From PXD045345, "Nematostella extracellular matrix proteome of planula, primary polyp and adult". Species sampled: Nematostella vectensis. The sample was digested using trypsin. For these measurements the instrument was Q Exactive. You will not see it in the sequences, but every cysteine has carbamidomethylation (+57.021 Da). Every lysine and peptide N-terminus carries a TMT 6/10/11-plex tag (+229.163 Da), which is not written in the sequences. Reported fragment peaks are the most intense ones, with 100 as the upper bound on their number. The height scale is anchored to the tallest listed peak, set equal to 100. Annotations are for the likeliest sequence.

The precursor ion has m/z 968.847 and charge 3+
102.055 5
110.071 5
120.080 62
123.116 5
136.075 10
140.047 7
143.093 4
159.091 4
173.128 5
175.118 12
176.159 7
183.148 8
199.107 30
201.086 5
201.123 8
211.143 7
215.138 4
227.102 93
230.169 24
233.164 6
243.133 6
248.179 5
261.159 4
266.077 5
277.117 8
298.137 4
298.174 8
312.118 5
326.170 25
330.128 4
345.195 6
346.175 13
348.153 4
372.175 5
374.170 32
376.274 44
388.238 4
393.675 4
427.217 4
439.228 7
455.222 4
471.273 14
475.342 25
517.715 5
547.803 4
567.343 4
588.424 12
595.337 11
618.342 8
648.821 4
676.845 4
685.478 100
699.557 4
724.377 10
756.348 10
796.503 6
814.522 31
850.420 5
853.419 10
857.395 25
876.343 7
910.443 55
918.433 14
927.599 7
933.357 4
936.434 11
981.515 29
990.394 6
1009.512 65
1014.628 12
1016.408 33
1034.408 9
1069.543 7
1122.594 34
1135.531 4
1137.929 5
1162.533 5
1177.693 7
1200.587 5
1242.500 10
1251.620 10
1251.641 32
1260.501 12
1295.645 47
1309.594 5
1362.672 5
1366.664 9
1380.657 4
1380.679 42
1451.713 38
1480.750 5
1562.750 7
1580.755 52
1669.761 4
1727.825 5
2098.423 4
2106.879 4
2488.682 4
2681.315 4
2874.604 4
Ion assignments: 685.478 [y4+], 227.102 [EP internal], 1009.512 [b7+], 120.080 [F immonium], 910.443 [b6+], 1580.755 [b12+], 376.274 [y1+], 1380.679 [b10+], 1451.713 [b11+], 1122.594 [b8+], 1251.641 [b9+], 814.522 [y5+], 199.107 [EP-CO internal], 981.515 [a7+], 475.342 [y2+], 230.169 [cleaved tag], 1014.628 [y7+], 588.424 [y3+], 595.337 [b3+], 724.377 [b4+], 853.419 [b5+], 136.075 [Y immonium], 183.148 [PL-CO internal], 277.117 [EF internal], 298.174 [b3++], 201.123 [SI internal], 1562.750 [b12-H2O+], 927.599 [y6+], 1177.693 [y8+], 211.143 [PL internal], 345.195 [b1+], 243.133 [LE internal], 796.503 [y5-H2O+], 201.086 [EA internal], 173.128 [SI-CO internal], 110.071 [H immonium], 372.175 [LEE internal], 312.118 [EEA-H2O internal], 1362.672 [b10-H2O+], 102.055 [E immonium], 1727.825 [b13+], 330.128 [EEA internal], 427.217 [b5++], 215.138 [LE-CO internal], 567.343 [a3+], 348.153 [AEF internal]
Best candidate: DLHEEGVLEEAEFYSIEPLVK 99%
Chemical formula: C127[13C]8H208N26[15N]2O42
Intensity explained: 67%
Backbone bonds with an ion: 19 of 20